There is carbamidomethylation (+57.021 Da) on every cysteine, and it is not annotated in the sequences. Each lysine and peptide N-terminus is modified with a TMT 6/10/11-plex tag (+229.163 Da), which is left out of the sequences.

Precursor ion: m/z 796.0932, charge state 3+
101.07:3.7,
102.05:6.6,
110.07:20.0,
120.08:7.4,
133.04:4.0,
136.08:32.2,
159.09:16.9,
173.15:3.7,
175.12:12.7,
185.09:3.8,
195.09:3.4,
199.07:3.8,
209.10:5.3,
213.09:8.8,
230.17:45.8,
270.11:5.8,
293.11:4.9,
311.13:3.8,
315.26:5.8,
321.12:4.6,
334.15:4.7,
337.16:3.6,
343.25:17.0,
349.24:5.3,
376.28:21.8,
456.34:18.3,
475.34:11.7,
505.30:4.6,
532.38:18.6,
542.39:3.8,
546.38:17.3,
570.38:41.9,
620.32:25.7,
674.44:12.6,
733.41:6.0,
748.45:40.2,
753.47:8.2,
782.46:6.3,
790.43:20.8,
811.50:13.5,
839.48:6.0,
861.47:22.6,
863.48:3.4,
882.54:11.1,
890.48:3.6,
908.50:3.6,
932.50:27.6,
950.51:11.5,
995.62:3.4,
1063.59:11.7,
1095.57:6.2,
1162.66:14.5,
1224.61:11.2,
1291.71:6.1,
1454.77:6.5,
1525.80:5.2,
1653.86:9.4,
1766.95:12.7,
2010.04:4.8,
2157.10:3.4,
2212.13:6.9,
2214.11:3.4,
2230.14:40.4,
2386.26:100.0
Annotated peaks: p 2386.26; tag ion 230.17; y4 748.45; imm Y 136.08; b7 932.50; b3 620.32; b6 861.47; b5 790.43; y2 532.38; y8 1162.66; y14 1766.95; y1 175.12; y7 1063.59; y6 950.51; b9 1224.61; y13 1653.86; imm F 120.08; imm E 102.05; y10 1454.77; b8 1095.57; y9 1291.71; b4 733.41; a1 349.24; y11 1525.80; y16 2010.04; b2 505.30; imm Q 101.07; y5 863.48
Possible sequences:
1. FQDLGAAYEVLSDSEKR | 0.99
Mods: only the fixed ones; Calculated monoisotopic mass: 2385.2582 Da; Mass error: -0.2 ppm; Matched intensity: 57%; Backbone bonds with an ion: 15 of 16; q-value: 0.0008; Protein match: DnaJ homolog subfamily B member 11 (DNAJB11, Q9UBS4); Protein positions: 67-83; Precursor neutral mass: 2385.258 Da

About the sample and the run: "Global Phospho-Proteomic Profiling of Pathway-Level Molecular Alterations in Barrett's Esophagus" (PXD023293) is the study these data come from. The sample was obtained from Homo sapiens. The sample: material: esophageal biopsy; multiplexed: Barrett's esophagus, paired adjacent normal and non-Barrett's control biopsies. Proteins were cut into peptides with trypsin. The data come from Q Exactive HF-X. Processing: isotope clusters collapsed and converted to charge 1; other peaks left as measured.